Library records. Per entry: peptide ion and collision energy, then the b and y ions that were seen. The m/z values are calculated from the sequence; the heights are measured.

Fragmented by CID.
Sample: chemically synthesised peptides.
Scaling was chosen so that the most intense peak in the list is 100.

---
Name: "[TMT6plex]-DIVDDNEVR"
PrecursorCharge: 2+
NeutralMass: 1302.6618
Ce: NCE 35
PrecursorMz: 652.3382
ms2:
  274.187: 47  # y2+
  345.197: 23  # b1+
  458.281: 14  # b2+
  517.273: 94  # y4+
  557.350: 19  # b3+
  632.300: 71  # y5+
  672.377: 79  # b4+
  747.327: 8  # y6+
  787.404: 100  # b5+
  846.395: 14  # y7+
  901.446: 10  # b6+
  959.479: 21  # y8+
  1030.489: 79  # b7+
  1129.557: 15  # b8+

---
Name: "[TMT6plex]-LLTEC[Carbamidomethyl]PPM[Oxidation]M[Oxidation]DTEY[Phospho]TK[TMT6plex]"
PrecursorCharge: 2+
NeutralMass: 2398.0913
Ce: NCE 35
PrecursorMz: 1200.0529
ms2:
  343.254: 4  # b1+
  376.276: 7  # y1+
  456.338: 15  # b2+
  477.323: 4  # y2+
  557.386: 10  # b3+
  686.429: 33  # b4+
  720.353: 9  # y3+
  728.801: 1  # y9++
  777.327: 3  # y10++
  846.459: 100  # b5+
  849.396: 2  # y4+
  857.342: 2  # y11++
  921.864: 1  # y12++
  943.512: 7  # b6+
  950.443: 42  # y5+
  972.387: 4  # y13++
  1028.929: 4  # y14++
  1040.565: 2  # b7+
  1065.470: 9  # y6+
  1187.600: 3  # b8+
  1212.506: 4  # y7+
  1334.636: 3  # b9+
  1359.541: 4  # y8+
  1449.662: 18  # b10+
  1456.594: 14  # y9+
  1550.710: 1  # b11+
  1553.647: 44  # y10+
  1679.753: 5  # b12+
  1713.677: 5  # y11+
  1922.782: 2  # b13+
  1943.768: 6  # y13+

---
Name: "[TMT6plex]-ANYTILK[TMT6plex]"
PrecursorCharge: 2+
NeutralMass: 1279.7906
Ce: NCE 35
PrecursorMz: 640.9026
ms2:
  301.207: 26  # b1+
  376.276: 100  # y1+
  415.250: 42  # b2+
  433.781: 2  # y5++
  489.360: 79  # y2+
  490.803: 13  # y6++
  578.314: 41  # b3+
  602.444: 47  # y3+
  679.361: 54  # b4+
  703.492: 67  # y4+
  792.445: 57  # b5+
  866.555: 53  # y5+
  905.529: 47  # b6+
  980.598: 55  # y6+

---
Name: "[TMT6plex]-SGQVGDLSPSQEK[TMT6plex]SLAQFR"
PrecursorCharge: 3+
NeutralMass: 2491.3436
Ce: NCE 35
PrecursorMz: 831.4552
ms2:
  317.202: 2  # b1+
  374.224: 2  # b2+
  450.246: 3  # y3+
  502.282: 11  # b3+
  521.283: 4  # y4+
  539.832: 13  # y7++
  601.351: 8  # b4+
  604.353: 3  # y8++
  634.367: 2  # y5+
  658.372: 3  # b5+
  668.383: 4  # y9++
  711.899: 2  # y10++
  721.399: 6  # y6+
  760.425: 39  # y11++
  773.399: 65  # b6+
  803.941: 14  # y12++
  860.483: 100  # y13++
  886.483: 18  # b7+
  917.997: 3  # y14++
  929.999: 6  # b14++
  946.507: 20  # y15++
  973.515: 19  # b8+
  986.541: 8  # b15++
  996.042: 10  # y16++
  1022.060: 12  # b16++
  1060.071: 3  # y17++
  1070.568: 2  # b9+
  1078.657: 4  # y7+
  1086.089: 10  # b17++
  1088.582: 11  # y18++
  1157.600: 2  # b10+
  1159.623: 20  # b18++
  1207.700: 2  # y8+
  1285.659: 2  # b11+
  1414.701: 4  # b12+
  1519.843: 5  # y11+
  1606.875: 1  # y12+

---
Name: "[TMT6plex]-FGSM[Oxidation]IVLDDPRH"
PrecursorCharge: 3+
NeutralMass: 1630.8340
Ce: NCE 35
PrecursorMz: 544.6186
ms2:
  156.077: 9  # y1+
  205.119: 10  # y3++
  262.632: 5  # y4++
  312.178: 2  # y2+
  320.146: 5  # y5++
  376.688: 16  # y6++
  377.239: 17  # b1+
  409.231: 81  # y3+
  426.222: 12  # y7++
  434.260: 5  # b2+
  482.764: 12  # y8++
  521.292: 16  # b3+
  524.258: 40  # y4+
  599.798: 9  # y10++
  628.309: 5  # y11++
  639.284: 59  # y5+
  668.328: 84  # b4+
  738.890: 91  # b11++
  752.369: 100  # y6+
  781.412: 74  # b5+
  851.437: 19  # y7+
  880.480: 26  # b6+
  964.521: 2  # y8+
  1108.591: 3  # b8+
  1223.618: 3  # b9+

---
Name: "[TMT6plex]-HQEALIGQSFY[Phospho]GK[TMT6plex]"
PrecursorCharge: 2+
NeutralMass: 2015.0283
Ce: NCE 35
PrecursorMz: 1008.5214
ms2:
  367.229: 11  # b1+
  376.276: 16  # y1+
  433.297: 11  # y2+
  489.782: 2  # b7++
  495.288: 14  # b2+
  519.747: 2  # y6++
  548.257: 1  # y7++
  597.327: 4  # b9++
  604.799: 3  # y8++
  624.330: 36  # b3+
  661.341: 3  # y9++
  670.862: 3  # b10++
  676.327: 11  # y3+
  695.367: 33  # b4+
  696.860: 5  # y10++
  761.381: 2  # y11++
  792.376: 4  # b11++
  808.451: 62  # b5+
  820.887: 4  # b12++
  823.395: 12  # y4+
  825.411: 3  # y12++
  910.427: 44  # y5+
  921.536: 100  # b6+
  978.557: 51  # b7+
  1038.486: 3  # y6+
  1095.507: 79  # y7+
  1106.616: 26  # b8+
  1193.648: 5  # b9+
  1208.591: 28  # y8+
  1321.675: 16  # y9+
  1340.716: 3  # b10+
  1392.713: 19  # y10+
  1521.755: 3  # y11+
  1583.746: 4  # b11+
  1640.767: 5  # b12+

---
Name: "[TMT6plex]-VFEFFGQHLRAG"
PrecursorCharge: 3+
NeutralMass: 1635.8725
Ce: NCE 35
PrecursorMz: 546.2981
ms2:
  277.164: 19  # y5++
  303.178: 21  # y3+
  329.239: 5  # b1+
  341.193: 2  # y6++
  369.704: 26  # y7++
  416.262: 57  # y4+
  443.238: 20  # y8++
  476.307: 7  # b2+
  516.772: 40  # y9++
  553.320: 52  # y5+
  605.350: 66  # b3+
  611.316: 21  # b8++
  654.828: 6  # y11++
  667.858: 15  # b9++
  681.379: 19  # y6+
  738.401: 64  # y7+
  745.909: 1  # b10++
  752.418: 100  # b4+
  885.469: 11  # y8+
  899.486: 19  # b5+
  956.508: 10  # b6+
  1032.537: 1  # y9+
  1084.567: 16  # b7+

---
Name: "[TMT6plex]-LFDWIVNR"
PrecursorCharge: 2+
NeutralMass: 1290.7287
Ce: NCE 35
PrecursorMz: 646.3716
ms2:
  343.254: 9  # b1+
  344.200: 1  # y5++
  388.230: 2  # y3+
  490.323: 6  # b2+
  501.314: 3  # y4+
  605.350: 100  # b3+
  687.394: 100  # y5+
  791.429: 14  # b4+
  802.421: 6  # y6+
  904.513: 18  # b5+
  949.489: 15  # y7+
  1003.581: 11  # b6+
  1117.624: 8  # b7+

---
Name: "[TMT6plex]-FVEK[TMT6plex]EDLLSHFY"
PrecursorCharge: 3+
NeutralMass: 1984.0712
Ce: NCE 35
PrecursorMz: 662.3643
ms2:
  329.150: 8  # y2+
  377.239: 4  # b1+
  466.208: 5  # y3+
  476.307: 1  # b2+
  481.807: 1  # b4++
  553.241: 56  # y4+
  603.842: 65  # b6++
  605.350: 4  # b3+
  690.872: 2  # y9++
  716.926: 56  # b8++
  760.442: 100  # b9++
  779.409: 5  # y6+
  828.972: 38  # b10++

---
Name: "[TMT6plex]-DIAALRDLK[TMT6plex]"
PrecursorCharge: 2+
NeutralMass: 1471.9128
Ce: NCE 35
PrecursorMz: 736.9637
ms2:
  345.197: 7  # b1+
  376.276: 4  # y1+
  458.281: 3  # b2+
  489.360: 25  # y2+
  492.787: 4  # b7++
  508.327: 2  # y7++
  529.318: 4  # b3+
  549.329: 2  # b8++
  564.869: 100  # y8++
  600.355: 4  # b4+
  604.387: 6  # y3+
  713.440: 3  # b5+
  760.488: 1  # y4+
  869.541: 3  # b6+
  873.572: 2  # y5+
  944.609: 2  # y6+
  984.568: 21  # b7+
  1015.646: 4  # y7+
  1097.652: 2  # b8+
  1128.730: 5  # y8+

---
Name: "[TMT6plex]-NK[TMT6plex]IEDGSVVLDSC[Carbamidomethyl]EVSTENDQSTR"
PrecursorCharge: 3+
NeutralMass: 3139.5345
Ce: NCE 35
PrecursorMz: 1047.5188
ms2:
  407.781: 3  # b3++
  472.302: 7  # b4++
  491.257: 16  # y4+
  529.816: 54  # b5++
  558.327: 4  # b6++
  601.843: 21  # b7++
  606.284: 4  # y5+
  633.284: 1  # y11++
  651.377: 34  # b8++
  701.471: 60  # b2+
  720.327: 13  # y6+
  756.815: 4  # y13++
  757.453: 17  # b10++
  814.555: 100  # b3+
  849.370: 16  # y7+
  858.483: 11  # b12++
  870.871: 4  # y15++
  920.405: 1  # y16++
  938.498: 11  # b13++
  943.598: 9  # b4+
  950.417: 23  # y8+
  969.939: 13  # y17++
  1003.019: 76  # b14++
  1013.455: 6  # y18++
  1037.449: 21  # y9+
  1052.553: 6  # b15++
  1058.625: 16  # b5+
  1096.069: 11  # b16++
  1099.479: 1  # y20++
  1115.646: 6  # b6+
  1136.518: 24  # y10+
  1146.593: 6  # b17++
  1164.001: 4  # y21++
  1202.678: 9  # b7+
  1211.115: 13  # b18++
  1220.543: 1  # y22++
  1265.560: 10  # y11+
  1268.136: 9  # b19++
  1301.747: 9  # b8+
  1325.650: 26  # b20++
  1389.679: 11  # b21++
  1399.172: 1  # y23++
  1400.815: 10  # b9+
  1425.591: 7  # y12+
  1483.719: 6  # b23++
  1512.623: 23  # y13+
  1513.899: 17  # b10+
  1627.650: 14  # y14+
  1628.926: 10  # b11+
  1740.734: 6  # y15+
  1839.802: 4  # y16+
  1938.871: 6  # y17+

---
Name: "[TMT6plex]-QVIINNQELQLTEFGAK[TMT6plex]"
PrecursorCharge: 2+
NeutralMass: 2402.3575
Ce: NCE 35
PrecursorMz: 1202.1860
ms2:
  358.229: 28  # b1+
  376.276: 20  # y1+
  447.313: 9  # y2+
  457.297: 72  # b2+
  504.334: 42  # y3+
  570.381: 100  # b3+
  651.403: 68  # y4+
  682.885: 4  # y10++
  683.465: 72  # b4+
  780.445: 40  # y5+
  797.508: 44  # b5+
  881.493: 89  # y6+
  911.551: 34  # b6+
  917.499: 1  # y14++
  994.577: 80  # y7+
  1023.575: 3  # y16++
  1039.610: 38  # b7+
  1122.636: 53  # y8+
  1168.652: 54  # b8+
  1235.720: 68  # y9+
  1281.736: 57  # b9+
  1364.762: 47  # y10+
  1409.795: 62  # b10+
  1492.821: 28  # y11+
  1522.879: 42  # b11+
  1606.864: 49  # y12+
  1623.927: 18  # b12+
  1720.907: 83  # y13+
  1752.969: 23  # b13+
  1833.991: 59  # y14+
  1900.038: 17  # b14+
  1947.075: 29  # y15+
  1957.059: 7  # b15+

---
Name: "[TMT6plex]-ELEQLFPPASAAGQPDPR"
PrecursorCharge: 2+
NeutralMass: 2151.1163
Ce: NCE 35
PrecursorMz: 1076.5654
ms2:
  359.213: 4  # b1+
  472.297: 5  # b2+
  484.251: 1  # y4+
  601.339: 14  # b3+
  669.331: 2  # y6+
  729.398: 31  # b4+
  740.369: 2  # y7+
  811.406: 2  # y8+
  842.482: 56  # b5+
  898.438: 4  # y9+
  969.475: 2  # y10+
  989.551: 100  # b6+
  1086.603: 4  # b7+
  1163.580: 96  # y12+
  1254.693: 4  # b9+
  1310.649: 24  # y13+
  1341.725: 2  # b10+
  1412.762: 3  # b11+
  1423.733: 7  # y14+
  1483.799: 4  # b12+
  1540.821: 2  # b13+
  1551.791: 5  # y15+
  1668.879: 10  # b14+
  1680.834: 2  # y16+
  1793.918: 2  # y17+
  1880.959: 60  # b16+

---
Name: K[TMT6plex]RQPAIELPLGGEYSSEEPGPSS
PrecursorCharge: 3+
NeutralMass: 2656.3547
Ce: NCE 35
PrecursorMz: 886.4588
ms2:
  290.135: 1  # y3+
  444.209: 17  # y5+
  526.824: 5  # b7++
  573.251: 2  # y6+
  583.366: 9  # b8++
  631.893: 1  # b9++
  688.435: 7  # b10++
  716.945: 2  # b11++
  745.456: 2  # b12++
  789.326: 2  # y8+
  810.515: 7  # b5+
  935.025: 4  # b15++
  978.541: 2  # b16++
  1039.422: 1  # y10+
  1043.062: 13  # b17++
  1052.641: 1  # b7+
  1107.584: 100  # b18++
  1184.621: 6  # b20++
  1282.507: 1  # y13+
  1492.644: 2  # y15+